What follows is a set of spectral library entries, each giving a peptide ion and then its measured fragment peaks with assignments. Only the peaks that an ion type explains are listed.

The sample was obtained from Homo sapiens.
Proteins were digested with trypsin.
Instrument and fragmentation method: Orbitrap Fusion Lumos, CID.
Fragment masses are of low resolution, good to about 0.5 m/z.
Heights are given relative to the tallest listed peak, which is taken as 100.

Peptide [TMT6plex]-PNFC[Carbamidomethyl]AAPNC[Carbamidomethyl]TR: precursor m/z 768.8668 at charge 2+
441.27 9 b2
560.34 14 a3
588.42 14 b3
630.35 17 y5-NH3
647.38 40 y5
718.37 15 y6
748.42 23 b4
789.48 16 y7
791.43 7 a5
819.49 34 b5
862.54 13 a6
890.56 100 b6
949.50 23 y8
1096.60 15 y9
1101.62 11 b8
1210.62 9 y10
1261.64 6 b9
1362.67 11 b10
P(correct): 99%